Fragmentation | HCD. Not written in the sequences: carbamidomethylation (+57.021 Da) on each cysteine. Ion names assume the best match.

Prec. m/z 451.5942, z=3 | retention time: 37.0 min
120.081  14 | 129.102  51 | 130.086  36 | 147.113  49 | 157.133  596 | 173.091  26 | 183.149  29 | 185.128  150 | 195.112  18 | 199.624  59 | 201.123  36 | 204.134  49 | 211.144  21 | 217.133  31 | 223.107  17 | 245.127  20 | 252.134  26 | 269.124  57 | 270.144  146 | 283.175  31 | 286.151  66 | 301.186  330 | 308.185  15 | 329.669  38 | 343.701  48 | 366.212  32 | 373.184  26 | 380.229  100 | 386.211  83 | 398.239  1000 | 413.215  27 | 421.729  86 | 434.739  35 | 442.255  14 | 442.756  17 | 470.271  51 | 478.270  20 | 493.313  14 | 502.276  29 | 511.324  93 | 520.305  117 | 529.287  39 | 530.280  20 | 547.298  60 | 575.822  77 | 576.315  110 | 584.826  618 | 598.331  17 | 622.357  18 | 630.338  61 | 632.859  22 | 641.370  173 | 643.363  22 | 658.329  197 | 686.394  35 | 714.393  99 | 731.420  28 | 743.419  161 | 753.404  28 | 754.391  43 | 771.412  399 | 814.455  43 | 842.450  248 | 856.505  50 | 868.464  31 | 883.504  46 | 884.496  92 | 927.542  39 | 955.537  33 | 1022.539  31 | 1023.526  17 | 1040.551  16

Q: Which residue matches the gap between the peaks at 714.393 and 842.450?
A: Difference 128.057, in line with glutamine (Q) (residue mass 128.059).

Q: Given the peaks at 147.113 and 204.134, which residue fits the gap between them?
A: For a gap of 57.021, the match is glycine (G), with residue mass 57.021.

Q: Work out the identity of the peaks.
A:
imm F 120.081
y1-H2O 129.102
y1-NH3 130.086
y1 147.113
a2 157.133
internal LP-CO 183.149
b2 185.128
internal PP 195.112
y4++ 199.624
y2 204.134
internal LP 211.144
internal PF-CO 217.133
internal PF 245.127
internal PPG 252.134
y3-H2O 283.175
internal ER 286.151
y3 301.186
internal PFQ 373.184
y4-H2O 380.229
y4 398.239
b7-NH3++ 413.215
b7++ 421.729
y8++ 442.255
b4 470.271
b8++ 478.270
y5 511.324
y9++ 520.305
internal RPFQ 529.287
y10-H2O++ 575.822
y10-NH3++ 576.315
y10++ 584.826
y6-NH3 622.357
y11-NH3++ 632.859
y11++ 641.370
a6 686.394
b6 714.393
a7 814.455
b7 842.450
y8 883.504
a8 927.542
b8 955.537

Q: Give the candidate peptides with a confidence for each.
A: ALERPFQLPPGK [almost certain, 99%]

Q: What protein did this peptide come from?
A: Cilia- and flagella-associated protein 119 (CFAP119, A1A4V9), residues 314 to 325.

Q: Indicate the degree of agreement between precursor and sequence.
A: The calculated m/z is 451.5943, so the error is -0.3 ppm.

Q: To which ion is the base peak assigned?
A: Ion y4 is the peak at m/z 398.239: the last 4 residues (PPGK), charge 1+.

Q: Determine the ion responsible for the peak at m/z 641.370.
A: m/z 641.370 is assigned as y11++, that is, the last 11 residues (LERPFQLPPGK), charge 2+.